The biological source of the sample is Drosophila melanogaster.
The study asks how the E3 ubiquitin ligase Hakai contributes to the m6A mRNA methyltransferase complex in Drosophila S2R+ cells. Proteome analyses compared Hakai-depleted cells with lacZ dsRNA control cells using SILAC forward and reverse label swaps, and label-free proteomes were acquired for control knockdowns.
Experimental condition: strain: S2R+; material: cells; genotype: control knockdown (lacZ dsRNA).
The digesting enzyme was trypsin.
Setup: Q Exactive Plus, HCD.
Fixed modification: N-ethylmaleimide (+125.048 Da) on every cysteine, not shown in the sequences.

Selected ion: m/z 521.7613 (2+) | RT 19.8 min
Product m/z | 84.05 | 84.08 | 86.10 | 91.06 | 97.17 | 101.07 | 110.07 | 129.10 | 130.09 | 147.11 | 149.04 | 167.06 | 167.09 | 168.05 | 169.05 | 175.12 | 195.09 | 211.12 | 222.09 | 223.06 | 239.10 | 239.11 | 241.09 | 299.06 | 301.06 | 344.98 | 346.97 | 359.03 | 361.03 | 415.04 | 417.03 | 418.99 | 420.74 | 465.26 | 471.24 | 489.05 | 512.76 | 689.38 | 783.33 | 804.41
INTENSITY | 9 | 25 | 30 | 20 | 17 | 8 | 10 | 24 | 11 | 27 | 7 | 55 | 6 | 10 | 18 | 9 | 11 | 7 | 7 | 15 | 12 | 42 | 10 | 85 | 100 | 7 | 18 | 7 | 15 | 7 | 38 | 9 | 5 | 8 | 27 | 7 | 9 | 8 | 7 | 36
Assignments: 84.05 E-H2O immonium, 84.08 K-NH3 immonium, 86.10 L/I immonium, 110.07 H immonium, 129.10 y1-H2O, 130.09 y1-NH3, 147.11 y1, 211.12 a2, 239.11 b2, 471.24 y9++, 512.76 p-H2O++, 689.38 y7, 783.33 b8, 804.41 y8
Best hit: THDEGTAALK
Certainty: very high, 99%
Modified residues: none
Chemical formula: C43H71N13O17
Mass error: -1.0 ppm
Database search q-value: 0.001
From protein: Structural maintenance of chromosomes protein (glu, Q9U6I2)
Residues the ladder does not order: E4-A8